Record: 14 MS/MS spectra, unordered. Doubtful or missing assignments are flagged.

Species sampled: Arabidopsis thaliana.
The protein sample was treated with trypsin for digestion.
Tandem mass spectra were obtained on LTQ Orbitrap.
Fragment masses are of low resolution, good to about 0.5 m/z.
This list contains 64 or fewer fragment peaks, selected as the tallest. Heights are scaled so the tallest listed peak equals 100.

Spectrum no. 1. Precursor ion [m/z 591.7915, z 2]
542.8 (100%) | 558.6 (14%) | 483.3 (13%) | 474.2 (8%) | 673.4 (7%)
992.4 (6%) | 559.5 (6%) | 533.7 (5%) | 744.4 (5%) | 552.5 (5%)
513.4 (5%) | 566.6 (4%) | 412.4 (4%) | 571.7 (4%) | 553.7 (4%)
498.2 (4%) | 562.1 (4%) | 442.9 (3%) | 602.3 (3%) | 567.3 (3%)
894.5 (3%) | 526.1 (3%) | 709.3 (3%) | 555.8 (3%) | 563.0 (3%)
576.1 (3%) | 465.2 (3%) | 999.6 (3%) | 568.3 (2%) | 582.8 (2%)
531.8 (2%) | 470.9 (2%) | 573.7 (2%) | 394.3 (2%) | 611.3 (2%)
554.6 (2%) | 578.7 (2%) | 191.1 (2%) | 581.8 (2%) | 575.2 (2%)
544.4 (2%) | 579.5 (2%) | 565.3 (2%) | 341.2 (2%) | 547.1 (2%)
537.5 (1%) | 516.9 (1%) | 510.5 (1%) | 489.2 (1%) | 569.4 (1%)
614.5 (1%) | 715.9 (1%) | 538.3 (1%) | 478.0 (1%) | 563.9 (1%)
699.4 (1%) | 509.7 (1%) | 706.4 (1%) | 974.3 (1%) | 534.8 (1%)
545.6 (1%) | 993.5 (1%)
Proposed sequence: LSS[Phospho]AAAKPSVTA (70%); LS[Phospho]SAAAKPSVTA (30%)
Same sequence; the site is what is uncertain.
Interpreted peaks for the leading candidate: 474.2 = y5; 602.3 = y6; 673.4 = y7; 744.4 = y8; 709.3 = b7; 992.4 = b10; 442.9 = y10-H3PO4^2; 341.2 = b4-H3PO4; 483.3 = b6-H3PO4; 611.3 = b7-H3PO4; 894.5 = b10-H3PO4; 498.2 = b11-H3PO4^2; 542.8 = precursor-H3PO4^2; 582.8 = precursor-H2O^2; 993.5 = b10 13C

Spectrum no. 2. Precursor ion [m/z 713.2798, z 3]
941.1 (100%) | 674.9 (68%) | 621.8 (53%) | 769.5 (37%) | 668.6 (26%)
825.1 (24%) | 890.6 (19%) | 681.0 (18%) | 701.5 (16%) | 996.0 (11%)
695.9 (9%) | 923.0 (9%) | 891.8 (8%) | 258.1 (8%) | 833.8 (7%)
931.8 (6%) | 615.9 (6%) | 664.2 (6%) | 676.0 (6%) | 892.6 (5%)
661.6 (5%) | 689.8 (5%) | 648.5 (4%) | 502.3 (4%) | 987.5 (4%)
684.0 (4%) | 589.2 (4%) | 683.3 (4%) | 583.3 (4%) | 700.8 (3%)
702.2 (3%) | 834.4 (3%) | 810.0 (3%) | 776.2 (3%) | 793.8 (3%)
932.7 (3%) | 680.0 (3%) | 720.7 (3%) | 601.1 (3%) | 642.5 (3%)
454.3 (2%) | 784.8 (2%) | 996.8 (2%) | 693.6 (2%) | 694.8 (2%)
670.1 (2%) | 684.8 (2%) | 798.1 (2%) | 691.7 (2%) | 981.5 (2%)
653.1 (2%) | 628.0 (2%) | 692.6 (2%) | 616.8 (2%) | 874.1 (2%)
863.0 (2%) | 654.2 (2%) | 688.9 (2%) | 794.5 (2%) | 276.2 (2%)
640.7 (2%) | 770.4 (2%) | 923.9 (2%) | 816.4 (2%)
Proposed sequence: AWTLEGES[Phospho]DDEEGHPEEK (99%)
Mods: phosphorylation on S8 | Chemical formula: C86H125N22O40P | Matched intensity: 44% | Bonds covered: 7 of 17 | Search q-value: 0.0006 | Order not fixed by the main ion series: A1-W2, G6-E12, G13-H14, P15-E17
Interpreted peaks: 502.3 = y4; 695.9 = y6; 769.5 = y13^2; 833.8 = y14^2; 890.6 = y15^2; 941.1 = y16^2; 601.1 = b5; 996.0 = b17^2; 691.7 = y12-H3PO4^2; 784.8 = y14-H3PO4^2; 891.8 = y16-H3PO4^2; 701.5 = b13-H3PO4^2; 923.0 = b16-H2O^2; 681.0 = precursor-H3PO4^3

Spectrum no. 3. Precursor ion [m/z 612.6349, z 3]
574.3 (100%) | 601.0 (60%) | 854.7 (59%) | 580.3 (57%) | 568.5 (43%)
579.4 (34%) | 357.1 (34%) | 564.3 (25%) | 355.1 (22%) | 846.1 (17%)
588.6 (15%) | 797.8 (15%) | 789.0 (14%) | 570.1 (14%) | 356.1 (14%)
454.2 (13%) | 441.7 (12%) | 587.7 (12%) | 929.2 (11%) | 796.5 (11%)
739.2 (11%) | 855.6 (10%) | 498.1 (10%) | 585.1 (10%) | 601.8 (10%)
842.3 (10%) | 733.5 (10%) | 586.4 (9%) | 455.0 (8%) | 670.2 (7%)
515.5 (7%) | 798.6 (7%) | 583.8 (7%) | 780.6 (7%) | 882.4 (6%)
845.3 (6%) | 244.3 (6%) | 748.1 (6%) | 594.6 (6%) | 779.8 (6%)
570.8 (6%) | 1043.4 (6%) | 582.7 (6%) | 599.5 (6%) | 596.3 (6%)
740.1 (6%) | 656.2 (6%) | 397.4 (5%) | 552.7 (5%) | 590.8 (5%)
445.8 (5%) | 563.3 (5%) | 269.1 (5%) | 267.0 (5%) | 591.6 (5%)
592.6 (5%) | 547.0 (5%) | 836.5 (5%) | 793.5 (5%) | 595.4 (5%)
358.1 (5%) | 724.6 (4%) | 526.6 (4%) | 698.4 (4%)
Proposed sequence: KLEIATHNSGSLSSS[Phospho]PK (65%); KLEIATHNSGSLSS[Phospho]SPK (20%); KLEIATHNSGSLS[Phospho]SSPK (10%)
Same sequence; the site is what is uncertain.
Interpreted peaks for the leading candidate: 498.1 = y4; 585.1 = y5; 698.4 = y6; 842.3 = y8; 929.2 = y9; 1043.4 = y10; 590.8 = y11^2; 733.5 = y14^2; 797.8 = y15^2; 854.7 = y16^2; 656.2 = b6; 793.5 = b7; 454.2 = b8^2; 570.1 = b11^2 or y16^3; 796.5 = b16-H3PO4^2 or b15^2; 580.3 = precursor-H3PO4^3

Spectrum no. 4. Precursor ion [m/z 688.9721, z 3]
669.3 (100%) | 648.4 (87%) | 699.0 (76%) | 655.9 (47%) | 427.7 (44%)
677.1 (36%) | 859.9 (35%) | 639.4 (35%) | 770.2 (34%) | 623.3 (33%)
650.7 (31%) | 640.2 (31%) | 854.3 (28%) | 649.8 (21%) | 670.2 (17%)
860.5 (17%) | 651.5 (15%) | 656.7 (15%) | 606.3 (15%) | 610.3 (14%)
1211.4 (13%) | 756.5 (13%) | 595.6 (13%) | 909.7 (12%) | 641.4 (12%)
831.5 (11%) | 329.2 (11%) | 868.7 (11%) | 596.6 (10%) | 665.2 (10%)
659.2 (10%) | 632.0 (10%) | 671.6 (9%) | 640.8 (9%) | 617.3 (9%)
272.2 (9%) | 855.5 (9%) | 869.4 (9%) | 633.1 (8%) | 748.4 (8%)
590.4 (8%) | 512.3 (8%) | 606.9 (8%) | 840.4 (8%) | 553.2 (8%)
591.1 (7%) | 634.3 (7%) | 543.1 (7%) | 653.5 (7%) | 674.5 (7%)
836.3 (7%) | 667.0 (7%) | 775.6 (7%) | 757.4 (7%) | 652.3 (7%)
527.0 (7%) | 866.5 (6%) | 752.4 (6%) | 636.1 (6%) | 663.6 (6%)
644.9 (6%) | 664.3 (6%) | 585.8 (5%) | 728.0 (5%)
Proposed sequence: NDVGPSVTPENTPFGGGS[Phospho]PR (99%)
Mods: phosphorylation on S18 | Chemical formula: C84H130N25O34P | Matched intensity: 57% | Bonds covered: 7 of 19 | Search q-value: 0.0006 | Order not fixed by the main ion series: N1-V3, P5-V7, P9-T12, P13-F14, G15-S18, P19-R20
Interpreted peaks: 272.2 = y2; 610.3 = y6; 854.3 = y8; 427.7 = y8^2; 648.4 = y12^2; 699.0 = y13^2; 840.4 = y16^2; 868.7 = y17^2; 329.2 = b3; 669.3 = b7; 770.2 = b8; 1211.4 = b12; 606.3 = b12^2; 512.3 = y6-H3PO4; 659.2 = y7-H3PO4; 836.3 = y8-H2O; 639.4 = y12-H2O^2; 649.8 = y13-H3PO4^2; 831.5 = y16-H2O^2; 752.4 = b8-H2O; 655.9 = precursor-H3PO4^3; 670.2 = b7 13C; 855.5 = y8 13C

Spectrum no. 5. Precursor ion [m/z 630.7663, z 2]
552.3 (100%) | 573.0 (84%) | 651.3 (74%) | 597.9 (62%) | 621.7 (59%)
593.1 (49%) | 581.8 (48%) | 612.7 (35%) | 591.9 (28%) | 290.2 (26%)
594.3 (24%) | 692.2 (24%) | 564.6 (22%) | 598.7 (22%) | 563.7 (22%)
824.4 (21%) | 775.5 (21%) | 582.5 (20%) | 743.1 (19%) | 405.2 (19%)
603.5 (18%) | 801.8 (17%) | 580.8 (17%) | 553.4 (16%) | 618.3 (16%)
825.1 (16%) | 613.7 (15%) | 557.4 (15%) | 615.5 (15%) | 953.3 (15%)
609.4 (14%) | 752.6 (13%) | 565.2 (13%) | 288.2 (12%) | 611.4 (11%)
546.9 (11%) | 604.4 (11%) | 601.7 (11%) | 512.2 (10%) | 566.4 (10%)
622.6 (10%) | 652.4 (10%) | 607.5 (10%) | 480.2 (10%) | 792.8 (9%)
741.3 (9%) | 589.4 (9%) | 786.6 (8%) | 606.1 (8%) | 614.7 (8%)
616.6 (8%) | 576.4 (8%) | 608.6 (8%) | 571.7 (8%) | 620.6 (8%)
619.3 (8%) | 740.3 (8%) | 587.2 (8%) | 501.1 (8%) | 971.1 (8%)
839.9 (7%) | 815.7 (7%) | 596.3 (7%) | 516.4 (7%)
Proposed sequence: QGS[Phospho]SGIVFDDR (55%); QGSS[Phospho]GIVFDDR (45%)
Same sequence; the site is what is uncertain.
Interpreted peaks for the leading candidate: 290.2 = y2; 405.2 = y3; 552.3 = y4; 651.3 = y5; 480.2 = b5-NH3; 512.2 = b6-H3PO4; 611.4 = b7-H3PO4; 692.2 = b7-NH3; 953.3 = b9-H2O; 581.8 = precursor-H3PO4^2; 621.7 = precursor-H2O^2; 553.4 = y4 13C; 652.4 = y5 13C

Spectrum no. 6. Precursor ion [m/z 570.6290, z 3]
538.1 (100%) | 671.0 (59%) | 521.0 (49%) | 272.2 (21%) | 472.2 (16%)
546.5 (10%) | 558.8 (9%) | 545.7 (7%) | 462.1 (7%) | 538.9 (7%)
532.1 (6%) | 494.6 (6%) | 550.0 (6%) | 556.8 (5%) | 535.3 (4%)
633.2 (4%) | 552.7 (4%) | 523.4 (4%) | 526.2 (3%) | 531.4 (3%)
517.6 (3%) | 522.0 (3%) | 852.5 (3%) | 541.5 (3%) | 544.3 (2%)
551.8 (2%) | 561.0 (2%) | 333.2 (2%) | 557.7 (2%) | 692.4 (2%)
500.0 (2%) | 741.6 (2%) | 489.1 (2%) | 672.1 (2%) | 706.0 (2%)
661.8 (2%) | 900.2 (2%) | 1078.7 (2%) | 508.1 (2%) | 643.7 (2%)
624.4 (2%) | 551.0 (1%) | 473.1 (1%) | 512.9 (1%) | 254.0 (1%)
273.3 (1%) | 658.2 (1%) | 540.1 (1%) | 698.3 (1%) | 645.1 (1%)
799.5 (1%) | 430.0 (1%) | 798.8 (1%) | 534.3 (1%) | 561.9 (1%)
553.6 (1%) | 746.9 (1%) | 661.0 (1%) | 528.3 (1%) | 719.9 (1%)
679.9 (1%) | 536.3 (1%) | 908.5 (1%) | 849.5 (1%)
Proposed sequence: LDAPRPTTPKPPS[Phospho]PR (99%)
Mods: phosphorylation on S13 | Chemical formula: C72H121N22O24P | Matched intensity: 47% | Bonds covered: 3 of 14 | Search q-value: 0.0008 | Order not fixed by the main ion series: L1-T8, P9-K10, P11-S13, P14-R15
Interpreted peaks: 272.2 = y2; 633.2 = y5; 852.5 = b8; 692.4 = y13-H3PO4^2; 671.0 = b13-H3PO4^2; 538.1 = precursor-H3PO4^3

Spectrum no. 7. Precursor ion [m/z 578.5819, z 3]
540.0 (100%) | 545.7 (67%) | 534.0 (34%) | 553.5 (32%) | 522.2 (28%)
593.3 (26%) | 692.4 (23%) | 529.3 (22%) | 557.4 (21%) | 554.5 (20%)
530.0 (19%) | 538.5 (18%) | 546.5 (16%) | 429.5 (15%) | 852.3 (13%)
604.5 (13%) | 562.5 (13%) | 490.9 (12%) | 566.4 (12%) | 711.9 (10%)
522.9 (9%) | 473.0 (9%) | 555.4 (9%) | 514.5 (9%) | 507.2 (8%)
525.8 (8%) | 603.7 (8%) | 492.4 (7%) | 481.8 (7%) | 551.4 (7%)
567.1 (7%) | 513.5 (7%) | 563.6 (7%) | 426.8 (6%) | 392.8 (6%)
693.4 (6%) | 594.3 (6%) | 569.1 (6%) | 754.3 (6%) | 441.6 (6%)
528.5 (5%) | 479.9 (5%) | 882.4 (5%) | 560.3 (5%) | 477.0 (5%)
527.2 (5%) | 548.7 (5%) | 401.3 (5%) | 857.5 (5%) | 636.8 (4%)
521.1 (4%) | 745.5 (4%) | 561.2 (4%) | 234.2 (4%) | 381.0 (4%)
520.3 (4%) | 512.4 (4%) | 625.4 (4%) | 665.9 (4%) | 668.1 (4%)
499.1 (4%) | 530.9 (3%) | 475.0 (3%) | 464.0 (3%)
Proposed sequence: S[Phospho]KSELEQC[Carbamidomethyl]VTEESK (55%); SKS[Phospho]ELEQC[Carbamidomethyl]VTEESK (45%)
Same sequence; the site is what is uncertain.
Interpreted peaks for the leading candidate: 234.2 = y2; 593.3 = y5; 692.4 = y6; 852.3 = y7; 426.8 = y7^2; 490.9 = y8^2; 625.4 = b5; 754.3 = b6; 882.4 = b7; 527.2 = b5-H3PO4; 392.8 = b7-H3PO4^2; 473.0 = b8-H3PO4^2; 562.5 = b9-H2O^2; 745.5 = b13-H3PO4^2; 522.2 = b8^2 or b9-H3PO4^2; 545.7 = precursor-H3PO4^3; 594.3 = y5 13C; 693.4 = y6 13C

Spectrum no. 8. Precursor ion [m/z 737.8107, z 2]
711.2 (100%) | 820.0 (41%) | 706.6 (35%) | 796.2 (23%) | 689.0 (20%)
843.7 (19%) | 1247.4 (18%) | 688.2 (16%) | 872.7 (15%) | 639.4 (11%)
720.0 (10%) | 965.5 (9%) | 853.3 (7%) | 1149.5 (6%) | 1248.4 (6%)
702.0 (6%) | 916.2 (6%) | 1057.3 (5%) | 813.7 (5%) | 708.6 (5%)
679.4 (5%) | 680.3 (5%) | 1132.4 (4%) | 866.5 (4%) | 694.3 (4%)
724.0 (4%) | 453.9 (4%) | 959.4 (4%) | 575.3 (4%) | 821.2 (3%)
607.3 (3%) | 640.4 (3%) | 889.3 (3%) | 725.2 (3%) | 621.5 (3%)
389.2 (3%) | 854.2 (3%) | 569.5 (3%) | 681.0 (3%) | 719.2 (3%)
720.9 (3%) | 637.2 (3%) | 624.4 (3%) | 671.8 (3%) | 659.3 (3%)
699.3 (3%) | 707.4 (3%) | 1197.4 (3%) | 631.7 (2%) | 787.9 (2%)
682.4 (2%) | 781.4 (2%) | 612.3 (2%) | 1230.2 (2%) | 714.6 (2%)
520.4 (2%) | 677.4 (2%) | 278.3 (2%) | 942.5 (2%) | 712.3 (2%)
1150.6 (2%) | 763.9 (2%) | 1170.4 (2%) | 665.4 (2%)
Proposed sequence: NIDS[Phospho]PSSSSLEMK (90%)
Mods: phosphorylation on S4 | Chemical formula: C56H96N15O27PS | Matched intensity: 17% | Bonds covered: 6 of 12 | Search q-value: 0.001 | Order not fixed by the main ion series: N1-I2, P5-S8, L10-E11, M12-K13
Interpreted peaks: 278.3 = y2; 520.4 = y4; 607.3 = y5; 965.5 = y9; 1132.4 = y10; 1247.4 = y11; 1197.4 = b11; 389.2 = y3-H2O; 1149.5 = y11-H3PO4; 575.3 = y11-H3PO4^2; 689.0 = precursor-H3PO4^2; 1150.6 = y11-H3PO4 13C; 1248.4 = y11 13C

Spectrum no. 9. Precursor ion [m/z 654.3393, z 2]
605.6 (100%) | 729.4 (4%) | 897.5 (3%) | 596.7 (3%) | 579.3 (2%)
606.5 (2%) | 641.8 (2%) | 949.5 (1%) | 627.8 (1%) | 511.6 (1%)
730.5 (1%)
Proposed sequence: STAVTLRPAPS[Phospho]K (90%)
Mods: phosphorylation on S11 | Chemical formula: C53H95N16O20P | Matched intensity: 91% | Bonds covered: 2 of 11 | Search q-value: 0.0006 | Order not fixed by the main ion series: S1-R7, P8-A9, P10-K12
Interpreted peaks: 579.3 = y5; 729.4 = b7; 897.5 = b9; 605.6 = precursor-H3PO4^2; 730.5 = b7 13C

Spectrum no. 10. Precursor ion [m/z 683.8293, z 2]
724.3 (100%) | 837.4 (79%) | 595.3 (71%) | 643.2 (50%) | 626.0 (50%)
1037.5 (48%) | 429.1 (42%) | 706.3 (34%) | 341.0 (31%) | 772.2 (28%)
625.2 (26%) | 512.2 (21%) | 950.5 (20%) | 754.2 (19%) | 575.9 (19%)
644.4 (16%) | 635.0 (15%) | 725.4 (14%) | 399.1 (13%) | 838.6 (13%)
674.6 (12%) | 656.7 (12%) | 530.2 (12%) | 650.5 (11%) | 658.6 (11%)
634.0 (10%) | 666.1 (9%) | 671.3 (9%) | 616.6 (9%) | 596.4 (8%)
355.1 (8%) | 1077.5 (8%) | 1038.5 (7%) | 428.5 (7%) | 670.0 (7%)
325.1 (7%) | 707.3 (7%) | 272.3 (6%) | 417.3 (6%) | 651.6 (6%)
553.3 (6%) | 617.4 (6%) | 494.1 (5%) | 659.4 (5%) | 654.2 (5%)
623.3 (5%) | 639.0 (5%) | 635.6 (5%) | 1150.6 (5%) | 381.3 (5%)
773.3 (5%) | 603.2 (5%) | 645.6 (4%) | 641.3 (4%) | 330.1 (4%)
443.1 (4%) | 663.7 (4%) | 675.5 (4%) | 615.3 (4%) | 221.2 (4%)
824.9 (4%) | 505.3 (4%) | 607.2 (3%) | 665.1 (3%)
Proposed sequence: TDISLLEPSS[Phospho]PK (75%); TDISLLEPS[Phospho]SPK (20%)
Same sequence; the site is what is uncertain.
Interpreted peaks for the leading candidate: 595.3 = y5; 724.3 = y6; 837.4 = y7; 950.5 = y8; 1037.5 = y9; 1150.6 = y10; 575.9 = y10^2; 330.1 = b3; 417.3 = b4; 530.2 = b5; 643.2 = b6; 399.1 = b4-H2O; 512.2 = b5-H2O; 615.3 = a6; 635.0 = precursor-H3PO4^2; 596.4 = y5 13C; 725.4 = y6 13C; 838.6 = y7 13C; 1038.5 = y9 13C

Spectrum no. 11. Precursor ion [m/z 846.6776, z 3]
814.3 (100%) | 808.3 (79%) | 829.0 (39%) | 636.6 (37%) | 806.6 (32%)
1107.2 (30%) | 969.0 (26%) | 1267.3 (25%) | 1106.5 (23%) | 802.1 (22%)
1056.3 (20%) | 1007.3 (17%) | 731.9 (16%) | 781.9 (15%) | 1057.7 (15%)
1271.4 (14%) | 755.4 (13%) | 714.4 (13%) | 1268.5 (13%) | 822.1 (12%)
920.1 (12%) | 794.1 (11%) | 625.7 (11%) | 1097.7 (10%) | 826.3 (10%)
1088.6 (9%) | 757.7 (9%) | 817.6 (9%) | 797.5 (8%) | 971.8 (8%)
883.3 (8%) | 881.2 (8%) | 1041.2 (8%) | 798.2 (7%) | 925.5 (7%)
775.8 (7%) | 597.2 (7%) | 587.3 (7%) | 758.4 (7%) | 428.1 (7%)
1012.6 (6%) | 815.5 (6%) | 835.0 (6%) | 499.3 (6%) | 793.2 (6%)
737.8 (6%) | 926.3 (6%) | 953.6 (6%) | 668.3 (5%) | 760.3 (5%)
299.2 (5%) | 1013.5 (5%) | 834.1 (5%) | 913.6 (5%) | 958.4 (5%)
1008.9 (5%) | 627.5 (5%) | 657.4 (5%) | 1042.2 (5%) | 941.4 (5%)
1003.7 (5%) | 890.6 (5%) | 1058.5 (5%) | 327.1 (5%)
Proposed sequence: YYTSSSAS[Phospho]PSRPSSSSASAAS[Phospho]PSR (70%); YYTSSSAS[Phospho]PSRPSSSSASAASPS[Phospho]R (15%)
Same sequence; the site is what is uncertain.
Interpreted peaks for the leading candidate: 597.2 = y5; 668.3 = y6; 755.4 = y7; 826.3 = y8; 1271.4 = y13; 636.6 = y13^2; 714.4 = y14^2; 806.6 = y16^2; 925.5 = y18^2; 969.0 = y19^2; 1012.6 = y20^2; 1056.3 = y21^2; 1106.5 = y22^2; 327.1 = b2; 760.3 = b7; 1267.3 = b11; 499.3 = y5-H3PO4; 657.4 = y7-H3PO4; 587.3 = y13-H3PO4^2; 797.5 = y16-H2O^2; 920.1 = y19-H3PO4^2; 1057.7 = y22-H3PO4^2; 1041.2 = b21-H3PO4^2; 757.7 = y15^2 or y16-H3PO4^2; 808.3 = b16-H3PO4^2 or y8-H2O; 814.3 = precursor-H3PO4^3; 1268.5 = b11 13C

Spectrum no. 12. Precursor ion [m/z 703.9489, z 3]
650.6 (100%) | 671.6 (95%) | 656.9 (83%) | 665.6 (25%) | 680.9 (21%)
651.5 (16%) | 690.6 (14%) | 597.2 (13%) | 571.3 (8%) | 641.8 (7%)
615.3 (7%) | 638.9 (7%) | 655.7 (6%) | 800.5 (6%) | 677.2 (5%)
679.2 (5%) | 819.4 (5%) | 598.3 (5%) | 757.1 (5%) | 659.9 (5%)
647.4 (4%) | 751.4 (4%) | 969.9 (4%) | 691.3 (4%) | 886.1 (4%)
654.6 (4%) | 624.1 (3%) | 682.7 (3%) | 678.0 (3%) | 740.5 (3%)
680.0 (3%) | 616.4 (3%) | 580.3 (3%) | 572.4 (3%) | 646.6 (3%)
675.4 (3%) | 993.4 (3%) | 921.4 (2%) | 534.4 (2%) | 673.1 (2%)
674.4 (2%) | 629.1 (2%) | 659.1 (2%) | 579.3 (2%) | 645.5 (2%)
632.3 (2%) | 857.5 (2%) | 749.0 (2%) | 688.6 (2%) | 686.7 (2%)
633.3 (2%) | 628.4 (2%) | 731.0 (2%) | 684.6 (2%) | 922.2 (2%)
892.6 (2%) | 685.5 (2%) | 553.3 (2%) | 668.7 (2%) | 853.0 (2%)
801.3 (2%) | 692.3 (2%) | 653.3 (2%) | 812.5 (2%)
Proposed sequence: TS[Phospho]AGNSDPRTS[Phospho]NDLEMVR (55%); T[Phospho]SAGNSDPRTS[Phospho]NDLEMVR (15%); TS[Phospho]AGNSDPRT[Phospho]SNDLEMVR (15%); TS[Phospho]AGNS[Phospho]DPRTSNDLEMVR (5%)
Same sequence; the site is what is uncertain.
Interpreted peaks for the leading candidate: 647.4 = y5; 690.6 = y11-H2O^2; 615.3 = b7-H3PO4; 665.6 = b12-H2O^2; 650.6 = y10^2 or y11-H3PO4^2; 671.6 = precursor-H3PO4^3; 616.4 = b7-H3PO4 13C

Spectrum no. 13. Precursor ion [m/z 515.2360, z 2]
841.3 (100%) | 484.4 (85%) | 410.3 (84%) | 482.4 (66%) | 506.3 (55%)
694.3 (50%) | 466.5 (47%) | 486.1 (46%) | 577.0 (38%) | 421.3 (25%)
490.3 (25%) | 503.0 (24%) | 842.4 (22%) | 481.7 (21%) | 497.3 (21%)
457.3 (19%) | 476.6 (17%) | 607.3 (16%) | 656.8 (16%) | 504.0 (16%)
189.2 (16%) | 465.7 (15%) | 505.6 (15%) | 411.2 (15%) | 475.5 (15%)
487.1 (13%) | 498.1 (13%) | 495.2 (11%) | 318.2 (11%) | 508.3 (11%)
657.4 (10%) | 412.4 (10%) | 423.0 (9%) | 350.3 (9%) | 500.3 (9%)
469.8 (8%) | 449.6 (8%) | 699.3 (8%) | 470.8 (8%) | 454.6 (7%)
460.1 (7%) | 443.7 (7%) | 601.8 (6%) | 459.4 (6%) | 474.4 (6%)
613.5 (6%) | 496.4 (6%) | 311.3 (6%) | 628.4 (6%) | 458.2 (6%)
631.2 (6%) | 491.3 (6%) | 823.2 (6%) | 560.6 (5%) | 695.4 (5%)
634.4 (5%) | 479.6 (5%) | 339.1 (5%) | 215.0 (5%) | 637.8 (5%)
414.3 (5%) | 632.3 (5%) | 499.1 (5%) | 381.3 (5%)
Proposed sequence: TSFSVPS[Phospho]PK (95%)
Mods: phosphorylation on S7 | Chemical formula: C43H69N10O17P | Matched intensity: 42% | Bonds covered: 5 of 8 | Order not fixed by the main ion series: T1-S2, S7-K9
Interpreted peaks: 411.2 = y3; 508.3 = y4; 607.3 = y5; 694.3 = y6; 841.3 = y7; 421.3 = y7^2; 189.2 = b2; 410.3 = y4-H3PO4; 490.3 = y4-H2O; 318.2 = b3-H2O; 466.5 = precursor-H3PO4^2; 506.3 = precursor-H2O^2; 491.3 = y4-H2O 13C; 695.4 = y6 13C; 842.4 = y7 13C

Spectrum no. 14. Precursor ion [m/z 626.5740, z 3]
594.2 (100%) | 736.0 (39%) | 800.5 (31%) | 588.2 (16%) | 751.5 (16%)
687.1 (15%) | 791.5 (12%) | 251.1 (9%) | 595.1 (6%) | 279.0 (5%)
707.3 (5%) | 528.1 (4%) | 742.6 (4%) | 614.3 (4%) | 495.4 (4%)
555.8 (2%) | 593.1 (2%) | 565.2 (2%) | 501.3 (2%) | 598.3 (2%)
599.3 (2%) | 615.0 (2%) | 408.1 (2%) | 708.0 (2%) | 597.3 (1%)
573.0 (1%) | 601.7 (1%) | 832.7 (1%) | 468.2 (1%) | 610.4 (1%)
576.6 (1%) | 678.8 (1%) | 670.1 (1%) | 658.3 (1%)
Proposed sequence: DYEGGEYEHEGGGRS[Phospho]R (90%)
Mods: phosphorylation on S15 | Chemical formula: C73H105N24O33P | Matched intensity: 86% | Bonds covered: 5 of 15 | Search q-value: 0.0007 | Order not fixed by the main ion series: G5-E6, Y7-R16
Interpreted peaks: 614.3 = y10^2; 707.3 = y12^2; 736.0 = y13^2; 800.5 = y14^2; 588.2 = y15^3; 279.0 = b2; 565.2 = y10-H3PO4^2; 687.1 = y13-H3PO4^2; 751.5 = y14-H3PO4^2; 791.5 = y14-H2O^2; 555.8 = y15-H3PO4^3; 251.1 = a2; 594.2 = precursor-H3PO4^3